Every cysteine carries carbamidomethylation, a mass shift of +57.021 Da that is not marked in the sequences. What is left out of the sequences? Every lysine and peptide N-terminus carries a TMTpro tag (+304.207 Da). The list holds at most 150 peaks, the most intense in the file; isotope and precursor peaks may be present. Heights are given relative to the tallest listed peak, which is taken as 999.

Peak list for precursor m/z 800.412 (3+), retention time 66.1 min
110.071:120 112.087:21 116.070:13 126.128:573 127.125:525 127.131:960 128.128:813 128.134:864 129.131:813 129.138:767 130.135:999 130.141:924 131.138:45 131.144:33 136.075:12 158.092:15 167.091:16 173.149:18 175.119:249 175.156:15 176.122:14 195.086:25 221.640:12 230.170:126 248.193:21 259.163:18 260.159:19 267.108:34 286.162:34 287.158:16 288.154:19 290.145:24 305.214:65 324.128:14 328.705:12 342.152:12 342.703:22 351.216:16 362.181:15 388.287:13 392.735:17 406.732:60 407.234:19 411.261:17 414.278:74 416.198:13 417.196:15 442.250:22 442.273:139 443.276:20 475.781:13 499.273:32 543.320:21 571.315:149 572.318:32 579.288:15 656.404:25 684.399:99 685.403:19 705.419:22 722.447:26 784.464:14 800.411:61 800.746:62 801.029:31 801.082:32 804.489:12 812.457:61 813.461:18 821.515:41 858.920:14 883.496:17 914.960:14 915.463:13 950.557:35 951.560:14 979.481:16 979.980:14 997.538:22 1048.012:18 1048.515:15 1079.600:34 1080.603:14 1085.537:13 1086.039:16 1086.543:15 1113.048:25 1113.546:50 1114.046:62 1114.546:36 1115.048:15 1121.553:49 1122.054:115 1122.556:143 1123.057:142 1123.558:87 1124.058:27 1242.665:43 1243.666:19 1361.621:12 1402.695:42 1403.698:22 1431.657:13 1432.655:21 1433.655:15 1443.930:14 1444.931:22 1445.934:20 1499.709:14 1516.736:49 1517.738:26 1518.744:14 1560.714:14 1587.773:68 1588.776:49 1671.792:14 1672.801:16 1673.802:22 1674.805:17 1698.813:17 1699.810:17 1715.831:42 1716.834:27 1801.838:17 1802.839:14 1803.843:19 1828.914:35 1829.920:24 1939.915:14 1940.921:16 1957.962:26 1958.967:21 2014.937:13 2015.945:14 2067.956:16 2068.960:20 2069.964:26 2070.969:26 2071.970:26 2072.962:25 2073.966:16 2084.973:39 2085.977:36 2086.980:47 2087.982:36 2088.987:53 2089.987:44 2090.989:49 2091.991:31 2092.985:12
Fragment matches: 175.119 (y1) | 290.145 (y2) | 722.447 (y3) | 821.515 (y4) | 411.261 (y4^2+) | 950.557 (y5) | 475.781 (y5^2+) | 1079.600 (y6) | 1242.665 (y7) | 1402.695 (y8) | 1516.736 (y9) | 1587.773 (y10) | 1715.831 (y11) | 1828.914 (y12) | 914.960 (y12^2+) | 1957.962 (y13) | 979.481 (y13^2+) | 442.273 (b1) | 221.640 (b1^2+) | 571.315 (b2) | 286.162 (b2^2+) | 684.399 (b3) | 342.703 (b3^2+) | 812.457 (b4) | 406.732 (b4^2+) | 883.496 (b5) | 442.250 (b5^2+) | 997.538 (b6) | 499.273 (b6^2+) | 579.288 (b7^2+) | 158.092 (y1-NH3) | 705.419 (y3-NH3) | 804.489 (y4-NH3) | 1499.709 (y9-NH3) | 1698.813 (y11-NH3) | 1431.657 (b9-H2O) | 1432.655 (b9-NH3) | 1560.714 (b10-H2O) | 414.278 (a1) | 543.320 (a2) | 656.404 (a3) | 784.464 (a4) | 800.411 (parent^3+) | 110.071 (immonium H) | 112.087 (immonium R-NH3) | 136.075 (immonium Y) | 305.214 (whole tag) | 126.128 (reporter) | 127.125 (reporter) | 127.131 (reporter) | 128.128 (reporter) | 128.134 (reporter) | 129.131 (reporter) | 129.138 (reporter) | 130.135 (reporter) | 130.141 (reporter) | 131.138 (reporter) | 131.144 (reporter) | 176.122 (y1 isotope) | 407.234 (b4^2+ isotope) | 443.276 (b1 isotope) | 572.318 (b2 isotope) | 685.403 (b3 isotope) | 800.746 (parent^3+ isotope) | 801.082 (parent^3+ 2nd isotope) | 813.461 (b4 isotope) | 915.463 (y12^2+ isotope) | 951.560 (y5 isotope) | 979.980 (y13^2+ isotope) | 1080.603 (y6 isotope) | 1243.666 (y7 isotope) | 1403.698 (y8 isotope) | 1433.655 (b9-NH3 isotope) | 1517.738 (y9 isotope) | 1518.744 (y9 2nd isotope) | 1588.776 (y10 isotope) | 1699.810 (y11-NH3 isotope) | 1716.834 (y11 isotope) | 1829.920 (y12 isotope) | 1958.967 (y13 isotope)
Sequence: HELQANCYEEVKDR
Reliability: confident
Mods: only the fixed ones | Bond coverage: 13 of 13 | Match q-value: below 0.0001 | Source protein: Cofilin-1 (CFL1, P23528) | Location: 133-146 | Species: Homo sapiens | Neutral mass: 2398.214 Da

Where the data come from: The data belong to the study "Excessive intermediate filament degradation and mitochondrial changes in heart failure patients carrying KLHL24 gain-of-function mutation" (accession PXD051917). This one is from Homo sapiens. Digestion protease: trypsin. Run on Orbitrap Exploris 480, fragmented with HCD.